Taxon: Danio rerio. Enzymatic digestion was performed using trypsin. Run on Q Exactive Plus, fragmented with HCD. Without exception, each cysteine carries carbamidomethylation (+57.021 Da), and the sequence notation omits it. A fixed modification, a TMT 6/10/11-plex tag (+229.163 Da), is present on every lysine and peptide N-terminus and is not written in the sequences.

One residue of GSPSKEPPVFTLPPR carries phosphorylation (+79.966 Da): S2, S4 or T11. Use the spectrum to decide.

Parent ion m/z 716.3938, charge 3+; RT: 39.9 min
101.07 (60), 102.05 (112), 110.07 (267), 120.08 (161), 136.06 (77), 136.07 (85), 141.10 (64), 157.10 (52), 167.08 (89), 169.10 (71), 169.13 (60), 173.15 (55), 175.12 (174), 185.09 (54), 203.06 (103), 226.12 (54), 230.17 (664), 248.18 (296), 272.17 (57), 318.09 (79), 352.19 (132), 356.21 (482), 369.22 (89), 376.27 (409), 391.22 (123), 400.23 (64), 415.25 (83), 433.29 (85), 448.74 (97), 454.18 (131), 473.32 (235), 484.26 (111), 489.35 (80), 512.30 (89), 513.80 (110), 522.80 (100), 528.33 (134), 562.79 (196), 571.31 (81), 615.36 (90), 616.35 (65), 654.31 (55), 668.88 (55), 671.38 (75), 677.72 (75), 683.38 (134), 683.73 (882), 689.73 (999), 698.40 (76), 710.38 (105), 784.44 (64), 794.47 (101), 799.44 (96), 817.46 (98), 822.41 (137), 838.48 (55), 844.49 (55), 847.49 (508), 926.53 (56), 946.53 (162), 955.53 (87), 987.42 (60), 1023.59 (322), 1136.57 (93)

GS[+79.9663]PSKEPPVFTLPPR, with S2 as the site. Supporting ion data: b2 at 454.18 and y13^2 at 847.49. Fit: S2, not S4. On the basis of b6^2 at 562.79, y13^2 at 847.49 and y9 at 1023.59, the site that fits is S2, not T11.

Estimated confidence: firm, 99%
Peaks accounted for:
y1	175.12
y2	272.17
y3	369.22
y7^2	415.25
y8	926.53
y9	1023.59
y9^2	512.30
y13^2	847.49
b2	454.18
b6^2	562.79
y3-17	352.19
y13-18^2	838.48
b2-98	356.21
b6-98^2	513.80
b11-98^2	784.44
p-98^3	683.73
p-18^3	710.38
internal PSKE	671.38
E immonium	102.05
F immonium	120.08
cleaved tag	230.17